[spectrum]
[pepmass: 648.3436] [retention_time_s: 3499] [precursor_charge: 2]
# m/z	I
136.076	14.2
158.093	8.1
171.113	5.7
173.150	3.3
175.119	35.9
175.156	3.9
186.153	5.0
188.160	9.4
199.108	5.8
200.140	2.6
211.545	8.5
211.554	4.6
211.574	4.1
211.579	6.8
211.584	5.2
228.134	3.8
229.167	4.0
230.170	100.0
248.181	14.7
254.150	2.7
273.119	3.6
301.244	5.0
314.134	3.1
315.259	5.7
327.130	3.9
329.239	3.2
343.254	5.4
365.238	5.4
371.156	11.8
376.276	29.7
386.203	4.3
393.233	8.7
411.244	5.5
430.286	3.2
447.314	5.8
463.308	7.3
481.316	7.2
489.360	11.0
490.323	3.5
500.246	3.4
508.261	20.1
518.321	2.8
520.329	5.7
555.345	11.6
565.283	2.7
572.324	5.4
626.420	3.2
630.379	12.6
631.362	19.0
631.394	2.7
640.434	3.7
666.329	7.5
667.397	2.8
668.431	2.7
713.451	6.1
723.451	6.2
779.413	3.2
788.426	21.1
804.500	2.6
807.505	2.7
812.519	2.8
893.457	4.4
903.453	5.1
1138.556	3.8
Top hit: [TMT6plex]-YN[Deamidated]GTLNLDR
Confidence: near certain, 99%
Competing matches: n/a
Modified residues: a TMT 6/10/11-plex tag on the N-terminus and deamidation on N2; Formula: C53[13C]4H91N14[15N]O19; Calculated monoisotopic mass: 1294.6720 Da; Cleavages seen: 7 of 8; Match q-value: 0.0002; Protein match: Fatty acid synthase (Fasn, P19096); Position in protein: 1989-1997
Annotated peaks: {"230.170": "whole tag", "175.119": "y1", "788.426": "y7", "508.261": "b2", "136.076": "Y immonium", "393.233": "b1", "158.093": "y1-NH3", "666.329": "b4", "365.238": "a1", "903.453": "y8", "893.457": "b6", "386.203": "y3-NH3", "273.119": "y2-NH3", "500.246": "y4-NH3", "779.413": "b5", "565.283": "b3"}

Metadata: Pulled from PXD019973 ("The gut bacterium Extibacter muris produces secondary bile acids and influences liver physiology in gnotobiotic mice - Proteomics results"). Species: Mus musculus. Sample details: material: liver. Digestion of the proteins employed trypsin. The instrument used was Q Exactive HF.